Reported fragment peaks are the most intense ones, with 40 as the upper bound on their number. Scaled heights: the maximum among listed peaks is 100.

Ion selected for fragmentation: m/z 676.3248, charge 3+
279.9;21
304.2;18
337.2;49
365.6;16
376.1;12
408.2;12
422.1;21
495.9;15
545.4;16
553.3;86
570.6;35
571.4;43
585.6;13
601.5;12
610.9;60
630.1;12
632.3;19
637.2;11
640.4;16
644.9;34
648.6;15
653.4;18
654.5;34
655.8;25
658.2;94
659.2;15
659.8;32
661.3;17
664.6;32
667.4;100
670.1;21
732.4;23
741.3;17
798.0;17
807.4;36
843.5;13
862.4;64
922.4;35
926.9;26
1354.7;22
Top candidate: (tmt)-RGDDGIFDDNFIEER - 99%
PTMs: a TMT 6/10/11-plex tag on the N-terminus
Elemental formula: C84[13C]4H132N23[15N]O31
Calculated monoisotopic mass: 2025.9595 Da
Error: -3.4 ppm
Intensity explained: 47%
Organism: Rattus norvegicus
Measured neutral mass: 2025.953 Da
Specificity: one end was not made by the enzyme
Annotation:
279.9;21 "b3^2+"
304.2;18 "y2"
337.2;49 "b4^2+"
365.6;16 "b5^2+"
376.1;12 "?"
408.2;12 "?"
422.1;21 "b6^2+"
495.9;15 "b7^2+"
545.4;16 "?"
553.3;86 "b8^2+"
570.6;35 "?"
571.4;43 "?"
585.6;13 "?"
601.5;12 "?"
610.9;60 "b9^2+"
630.1;12 "?"
632.3;19 "?"
637.2;11 "?"
640.4;16 "y10-H2O^2+"
644.9;34 "?"
648.6;15 "?"
653.4;18 "?"
654.5;34 "?"
655.8;25 "?"
658.2;94 "?"
659.2;15 "?"
659.8;32 "?"
661.3;17 "?"
664.6;32 "?"
667.4;100 "?"
670.1;21 "?"
732.4;23 "b11-H2O^2+"
741.3;17 "b11^2+"
798.0;17 "b12^2+"
807.4;36 "y6"
843.5;13 "b6"
862.4;64 "b13^2+"
922.4;35 "y7"
926.9;26 "b14^2+"
1354.7;22 "y11"

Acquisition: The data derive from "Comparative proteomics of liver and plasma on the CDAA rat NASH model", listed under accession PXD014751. The origin of the sample is Rattus norvegicus. Sample details: strain: Han Wistar (RjHan:WI); time: 12 weeks on diet; diet: CDAA and CSAA animals mixed in one TMT plex. Cleaved with trypsin. Instrument used: Orbitrap Fusion Lumos. Fragmentation used: CID. MS2 resolution: low (0.5 m/z tolerance).